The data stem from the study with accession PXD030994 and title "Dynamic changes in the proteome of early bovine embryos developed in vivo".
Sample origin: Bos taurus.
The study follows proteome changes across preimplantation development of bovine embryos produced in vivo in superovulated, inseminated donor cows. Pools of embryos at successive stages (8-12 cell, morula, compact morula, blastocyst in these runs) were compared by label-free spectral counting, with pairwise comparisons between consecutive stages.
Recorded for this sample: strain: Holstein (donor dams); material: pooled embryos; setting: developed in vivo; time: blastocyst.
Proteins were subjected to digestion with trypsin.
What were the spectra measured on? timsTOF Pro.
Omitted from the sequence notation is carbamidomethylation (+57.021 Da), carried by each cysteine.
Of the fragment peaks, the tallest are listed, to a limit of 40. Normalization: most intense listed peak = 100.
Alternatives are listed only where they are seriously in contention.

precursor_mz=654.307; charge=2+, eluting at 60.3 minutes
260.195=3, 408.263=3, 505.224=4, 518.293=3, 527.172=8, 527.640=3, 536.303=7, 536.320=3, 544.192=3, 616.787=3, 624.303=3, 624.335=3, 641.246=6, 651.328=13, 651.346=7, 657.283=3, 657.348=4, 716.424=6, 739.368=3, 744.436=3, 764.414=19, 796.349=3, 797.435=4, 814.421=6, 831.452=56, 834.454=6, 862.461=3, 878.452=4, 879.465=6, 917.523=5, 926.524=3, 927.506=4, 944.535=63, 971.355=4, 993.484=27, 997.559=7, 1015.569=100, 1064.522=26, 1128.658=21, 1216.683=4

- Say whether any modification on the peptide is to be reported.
  No, none to report.

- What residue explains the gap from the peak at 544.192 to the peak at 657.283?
  Taking the difference yields 113.091, in agreement with leucine or isoleucine (L/I), residue mass 113.084.

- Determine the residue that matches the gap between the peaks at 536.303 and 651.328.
  They sit 115.025 apart, and that matches aspartate (D) (residue mass 115.027).

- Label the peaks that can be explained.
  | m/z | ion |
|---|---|
| 260.20 | y2 |
| 505.22 | internal-LDEF |
| 518.29 | y4-H2O |
| 527.17 | b6-NH3 |
| 536.30 | y4 |
| 544.19 | b6 |
| 616.79 | y11-H2O++ |
| 651.33 | y5 |
| 657.28 | b7 |
| 764.41 | y6 |
| 878.45 | y7 |
| 993.48 | y8 |
| 1064.52 | y9 |

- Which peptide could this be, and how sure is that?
  GGEADNLDEFLK, probability 0.99

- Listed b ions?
  b6 and b7.

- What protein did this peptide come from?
  Double-strand-break repair protein rad21 homolog (RAD21, Q3SWX9), residues 407 to 418.

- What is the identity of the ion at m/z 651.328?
  Identity of m/z 651.328: y5 - the last 5 residues (DEFLK), charge 1+.

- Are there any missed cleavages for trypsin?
  There are none.